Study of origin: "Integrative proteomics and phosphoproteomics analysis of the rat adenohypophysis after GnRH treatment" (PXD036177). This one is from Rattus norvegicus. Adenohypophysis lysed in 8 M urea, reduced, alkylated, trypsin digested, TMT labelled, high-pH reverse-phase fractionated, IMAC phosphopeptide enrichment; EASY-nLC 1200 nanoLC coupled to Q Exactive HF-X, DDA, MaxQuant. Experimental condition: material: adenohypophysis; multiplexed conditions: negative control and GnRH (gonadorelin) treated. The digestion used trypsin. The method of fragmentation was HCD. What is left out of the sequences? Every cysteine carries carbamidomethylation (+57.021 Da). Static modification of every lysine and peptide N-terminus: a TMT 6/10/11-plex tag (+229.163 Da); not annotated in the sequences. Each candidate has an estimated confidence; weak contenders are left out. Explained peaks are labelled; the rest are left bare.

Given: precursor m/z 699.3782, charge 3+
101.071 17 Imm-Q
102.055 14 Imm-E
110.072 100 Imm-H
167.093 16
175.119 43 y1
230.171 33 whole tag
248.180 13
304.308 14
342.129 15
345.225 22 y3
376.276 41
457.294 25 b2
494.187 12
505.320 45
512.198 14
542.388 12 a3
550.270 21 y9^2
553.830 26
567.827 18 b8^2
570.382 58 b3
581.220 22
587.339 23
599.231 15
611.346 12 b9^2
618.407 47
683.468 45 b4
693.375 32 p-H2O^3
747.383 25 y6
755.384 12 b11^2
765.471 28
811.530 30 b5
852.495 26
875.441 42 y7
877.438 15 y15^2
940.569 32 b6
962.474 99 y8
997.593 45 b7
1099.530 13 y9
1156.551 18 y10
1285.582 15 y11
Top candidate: LNILQEGHSQCLEAVR
Confidence in the match: almost certain
PTMs: only the fixed ones
Explained intensity: 69%
Cleavages seen: 13 of 15
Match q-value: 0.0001
Source protein: Ankyrin repeat domain-containing protein 54 (Ankrd54, Q566C8)
Position in protein: 219-234
Measured neutral mass: 2095.113 Da
Residues the ladder does not order: L12-E13, A14-V15